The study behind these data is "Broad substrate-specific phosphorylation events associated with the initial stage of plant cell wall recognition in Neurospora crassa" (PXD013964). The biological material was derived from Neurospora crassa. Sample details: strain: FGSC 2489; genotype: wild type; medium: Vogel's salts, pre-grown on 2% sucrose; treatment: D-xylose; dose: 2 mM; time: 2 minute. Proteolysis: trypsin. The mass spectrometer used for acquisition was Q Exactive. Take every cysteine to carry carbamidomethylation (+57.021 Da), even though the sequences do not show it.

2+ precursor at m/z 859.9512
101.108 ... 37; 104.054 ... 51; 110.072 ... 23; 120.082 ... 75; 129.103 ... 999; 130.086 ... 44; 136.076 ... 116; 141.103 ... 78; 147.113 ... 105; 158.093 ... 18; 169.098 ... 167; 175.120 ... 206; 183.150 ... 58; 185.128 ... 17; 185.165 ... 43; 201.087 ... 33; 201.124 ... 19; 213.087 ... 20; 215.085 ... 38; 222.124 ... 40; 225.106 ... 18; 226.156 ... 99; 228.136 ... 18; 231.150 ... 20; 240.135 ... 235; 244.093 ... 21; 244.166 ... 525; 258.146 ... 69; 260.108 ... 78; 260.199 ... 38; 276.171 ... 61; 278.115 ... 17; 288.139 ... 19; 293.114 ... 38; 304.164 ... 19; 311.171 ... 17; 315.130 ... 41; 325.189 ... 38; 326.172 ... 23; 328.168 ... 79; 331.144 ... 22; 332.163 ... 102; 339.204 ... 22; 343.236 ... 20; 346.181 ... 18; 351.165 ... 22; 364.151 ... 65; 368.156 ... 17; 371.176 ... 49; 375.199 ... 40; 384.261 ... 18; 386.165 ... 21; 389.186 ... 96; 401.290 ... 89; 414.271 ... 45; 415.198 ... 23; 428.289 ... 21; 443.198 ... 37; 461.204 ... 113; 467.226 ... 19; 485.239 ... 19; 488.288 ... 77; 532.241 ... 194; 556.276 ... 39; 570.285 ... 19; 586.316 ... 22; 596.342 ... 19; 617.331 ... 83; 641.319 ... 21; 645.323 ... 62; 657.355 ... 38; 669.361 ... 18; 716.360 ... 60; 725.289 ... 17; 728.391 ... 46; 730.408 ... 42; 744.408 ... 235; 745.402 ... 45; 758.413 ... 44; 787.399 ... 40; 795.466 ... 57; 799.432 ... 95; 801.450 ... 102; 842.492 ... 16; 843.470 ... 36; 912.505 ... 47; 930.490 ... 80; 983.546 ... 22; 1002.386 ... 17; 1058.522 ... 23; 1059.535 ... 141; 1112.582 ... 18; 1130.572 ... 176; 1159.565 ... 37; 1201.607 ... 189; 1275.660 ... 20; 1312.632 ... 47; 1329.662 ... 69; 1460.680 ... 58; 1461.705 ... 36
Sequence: FKPAYEAIAAAGDAVPK - 0.99
Chemical formula: C80H123N19O23; Theoretical neutral mass: 1717.9039 Da; Precursor error: -9.3 ppm; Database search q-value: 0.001; Protein: 5-methyltetrahydropteroyltriglutamate--homocysteine S-methyltransferase (met-8, Q1K5P6); Species: Neurospora crassa; Cleavage: one end was not made by the enzyme
Annotation:
147.113: y(1) +K
244.166: y(2) +P
343.236: y(3) +V
414.271: y(4) +A
586.316: y(6) +GD
657.355: y(7) +A
728.391: y(8) +A
799.432: y(9) +A
912.505: y(10) +I
983.546: y(11) +A
1112.582: y(12) +E
1275.660: y(13) +Y
276.171: b(2) +FK
129.103: y(1)-18
130.086: y(1)-17
226.156: y(2)-18
1329.662: y(14)-17
101.108: imm. K
120.082: imm. F
136.076: imm. Y